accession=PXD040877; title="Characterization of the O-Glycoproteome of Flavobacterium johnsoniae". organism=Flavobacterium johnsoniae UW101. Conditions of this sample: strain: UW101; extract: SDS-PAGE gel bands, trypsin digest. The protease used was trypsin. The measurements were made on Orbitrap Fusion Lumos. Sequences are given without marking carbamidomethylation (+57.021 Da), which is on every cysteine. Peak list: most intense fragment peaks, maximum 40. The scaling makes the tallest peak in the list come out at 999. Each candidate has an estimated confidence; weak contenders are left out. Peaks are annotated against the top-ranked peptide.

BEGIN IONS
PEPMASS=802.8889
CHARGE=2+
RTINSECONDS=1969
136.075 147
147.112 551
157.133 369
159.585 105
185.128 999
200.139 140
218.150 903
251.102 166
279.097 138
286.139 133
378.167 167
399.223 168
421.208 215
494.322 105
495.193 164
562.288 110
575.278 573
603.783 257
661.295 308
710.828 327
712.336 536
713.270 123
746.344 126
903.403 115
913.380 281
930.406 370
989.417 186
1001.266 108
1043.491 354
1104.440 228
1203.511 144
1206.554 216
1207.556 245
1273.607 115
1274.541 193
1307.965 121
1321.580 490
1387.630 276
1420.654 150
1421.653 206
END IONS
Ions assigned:
147.112,y1
218.150,y2
575.278,y6
712.336,y7
930.406,y8
1043.491,y9
1206.554,y10
603.783,y10++
1321.580,y11
661.295,y11++
1420.654,y12
710.828,y12++
746.344,y13++
185.128,b2
399.223,b4
562.288,b5
1387.630,b12
200.139,y2-H2O
913.380,y8-NH3
157.133,a2
251.102,DY-CO internal
279.097,DY internal
286.139,AVD internal
378.167,VDY internal
136.075,imm. Y
1207.556,y10 iso1
1421.653,y12 iso1
Best candidate: IAVDYLW(+31.99)HGNADAK (0.90)
Formula: C72H105N19O23
Calculated mass: 1603.7631 Da
Precursor error: +0.1 ppm
Intensity explained: 82%
Bonds covered: 10 of 13
From protein: cellulase (Fjoh_1022, A5FL64)
Position in protein: 271-284
Species: Flavobacterium johnsoniae
Precursor neutral mass: 1603.763 Da